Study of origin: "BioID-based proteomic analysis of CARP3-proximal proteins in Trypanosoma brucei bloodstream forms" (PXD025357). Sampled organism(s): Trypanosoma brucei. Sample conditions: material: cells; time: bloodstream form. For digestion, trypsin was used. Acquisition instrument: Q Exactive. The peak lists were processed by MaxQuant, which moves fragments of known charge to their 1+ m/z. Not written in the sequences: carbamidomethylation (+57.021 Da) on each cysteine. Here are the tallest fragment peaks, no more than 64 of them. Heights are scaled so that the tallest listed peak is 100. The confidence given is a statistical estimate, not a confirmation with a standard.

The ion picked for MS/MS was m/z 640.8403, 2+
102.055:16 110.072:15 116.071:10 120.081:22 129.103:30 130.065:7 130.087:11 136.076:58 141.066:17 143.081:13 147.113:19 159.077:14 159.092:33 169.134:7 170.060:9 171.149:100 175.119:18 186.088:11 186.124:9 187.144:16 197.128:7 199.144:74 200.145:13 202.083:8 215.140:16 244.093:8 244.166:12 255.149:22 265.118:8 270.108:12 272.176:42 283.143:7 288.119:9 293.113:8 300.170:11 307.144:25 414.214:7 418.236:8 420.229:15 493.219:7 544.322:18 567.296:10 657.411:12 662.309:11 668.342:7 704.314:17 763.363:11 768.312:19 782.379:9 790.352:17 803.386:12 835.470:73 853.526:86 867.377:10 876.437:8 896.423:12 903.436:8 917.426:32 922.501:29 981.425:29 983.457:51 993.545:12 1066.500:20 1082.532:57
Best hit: VVVSNNTFICK
Est. probability: 90%
Other candidates: n/a
Chemical formula: C56H93N15O17S | Mass error: +5.1 ppm | Share of listed intensity explained: 33% | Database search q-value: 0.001 | Protein: Proteasome subunit beta type-2 (PSB4, Q9NHC6) | Protein positions: 182-192 | Species: Trypanosoma brucei | Precursor neutral mass: 1279.666 Da
Assigned peaks: 120.081 [imm F] | 129.103 [y1-H2O] | 130.087 [y1-NH3] | 147.113 [y1] | 171.149 [a2] | 199.144 [b2] | 307.144 [y2] | 420.229 [y3] | 567.296 [y4] | 668.342 [y5] | 782.379 [y6] | 896.423 [y7] | 983.457 [y8] | 1082.532 [y9]